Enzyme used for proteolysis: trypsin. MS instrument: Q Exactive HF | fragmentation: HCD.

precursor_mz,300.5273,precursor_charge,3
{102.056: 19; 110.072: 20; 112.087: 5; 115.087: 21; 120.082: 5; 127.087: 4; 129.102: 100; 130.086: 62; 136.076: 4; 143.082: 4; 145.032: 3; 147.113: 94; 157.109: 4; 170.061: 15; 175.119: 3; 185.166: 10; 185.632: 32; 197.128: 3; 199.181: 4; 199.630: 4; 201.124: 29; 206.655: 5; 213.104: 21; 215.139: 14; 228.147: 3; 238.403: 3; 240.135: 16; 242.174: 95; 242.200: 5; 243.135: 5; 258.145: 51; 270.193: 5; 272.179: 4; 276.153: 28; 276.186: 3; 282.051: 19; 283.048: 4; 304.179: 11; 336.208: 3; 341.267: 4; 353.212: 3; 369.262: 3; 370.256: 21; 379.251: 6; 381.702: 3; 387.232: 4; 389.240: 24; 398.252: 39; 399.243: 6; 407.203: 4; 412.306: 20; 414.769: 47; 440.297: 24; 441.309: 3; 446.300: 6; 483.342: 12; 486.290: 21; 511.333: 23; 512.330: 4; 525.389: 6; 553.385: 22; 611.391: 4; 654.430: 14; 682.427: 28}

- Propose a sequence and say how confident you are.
  AARVIIEK
Chance of being right: 0.99

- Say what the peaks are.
  147.113 y1, 276.153 y2, 389.240 y3, 379.251 y6++, 414.769 y7++, 143.082 b2, 398.252 b4, 199.630 b4++, 511.333 b5, 129.102 y1-H2O, 130.086 y1-NH3, 258.145 y2-H2O, 115.087 a2, 370.256 a4, 483.342 a5, 369.262 RVI internal, 440.297 ARVI internal, 102.056 E immonium, 112.087 R-NH3 immonium

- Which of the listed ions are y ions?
  y1, y2, y3, y6 and y7.